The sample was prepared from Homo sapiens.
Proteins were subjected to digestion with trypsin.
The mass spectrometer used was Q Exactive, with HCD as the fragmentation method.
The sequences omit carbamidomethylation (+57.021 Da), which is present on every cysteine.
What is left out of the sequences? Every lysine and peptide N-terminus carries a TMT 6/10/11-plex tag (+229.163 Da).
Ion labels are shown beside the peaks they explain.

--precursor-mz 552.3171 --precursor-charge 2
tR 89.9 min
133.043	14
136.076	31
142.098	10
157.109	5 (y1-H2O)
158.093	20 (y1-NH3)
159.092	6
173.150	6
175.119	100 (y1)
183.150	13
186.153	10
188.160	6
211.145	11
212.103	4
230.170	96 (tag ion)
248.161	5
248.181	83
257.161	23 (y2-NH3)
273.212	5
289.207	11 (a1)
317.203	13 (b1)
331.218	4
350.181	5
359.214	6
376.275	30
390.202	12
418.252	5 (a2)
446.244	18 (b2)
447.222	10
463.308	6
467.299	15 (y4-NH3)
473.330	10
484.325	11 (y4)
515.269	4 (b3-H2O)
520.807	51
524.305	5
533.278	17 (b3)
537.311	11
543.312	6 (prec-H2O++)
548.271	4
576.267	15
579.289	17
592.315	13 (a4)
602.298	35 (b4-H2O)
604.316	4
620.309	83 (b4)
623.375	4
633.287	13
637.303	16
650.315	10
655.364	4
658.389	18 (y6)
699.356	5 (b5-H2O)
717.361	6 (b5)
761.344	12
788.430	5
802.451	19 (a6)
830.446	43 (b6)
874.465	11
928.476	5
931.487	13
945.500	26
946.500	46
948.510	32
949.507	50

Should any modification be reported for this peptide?
Negative.

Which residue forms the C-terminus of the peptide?
R, arginine.

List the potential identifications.
SESSPIVR
Certainty: 99%

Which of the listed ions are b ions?
b1, b2, b3, b4, b5 and b6.

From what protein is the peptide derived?
Centromere protein C (CENPC, Q03188), residues 274 to 281.

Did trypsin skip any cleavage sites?
No site was missed.